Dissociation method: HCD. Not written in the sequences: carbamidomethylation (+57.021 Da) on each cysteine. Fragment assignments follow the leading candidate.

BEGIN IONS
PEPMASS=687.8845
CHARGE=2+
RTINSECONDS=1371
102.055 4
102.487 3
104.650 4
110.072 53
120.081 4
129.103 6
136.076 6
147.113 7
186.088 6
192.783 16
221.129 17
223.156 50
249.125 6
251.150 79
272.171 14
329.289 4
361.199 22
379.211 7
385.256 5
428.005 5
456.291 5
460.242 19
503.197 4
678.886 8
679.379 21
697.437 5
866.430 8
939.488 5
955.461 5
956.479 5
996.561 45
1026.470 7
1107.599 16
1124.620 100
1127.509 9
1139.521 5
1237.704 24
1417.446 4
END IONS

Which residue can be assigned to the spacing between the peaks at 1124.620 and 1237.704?
The residue mass of leucine or isoleucine (L/I) is 113.084, which matches the gap of 113.084.

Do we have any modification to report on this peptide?
No modification to report.

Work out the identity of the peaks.
110.072 = imm(H); 186.088 = QG internal; 223.156 = a2; 251.150 = b2; 272.171 = y2; 361.199 = b3-H2O; 379.211 = b3; 385.256 = y3; 456.291 = y4; 460.242 = b8(2+); 678.886 = parent-H2O(2+); 679.379 = parent-NH3(2+); 697.437 = y6; 996.561 = y9; 1107.599 = y10-NH3; 1124.620 = y10; 1237.704 = y11

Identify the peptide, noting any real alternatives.
1. HLQGNQLQALPR (confidence 0.99)

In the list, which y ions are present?
y2, y3, y4, y6, y9, y10 and y11.

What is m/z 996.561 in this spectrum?
That peak, m/z 996.561, is y9: the last 9 residues (GNQLQALPR), charge 1+.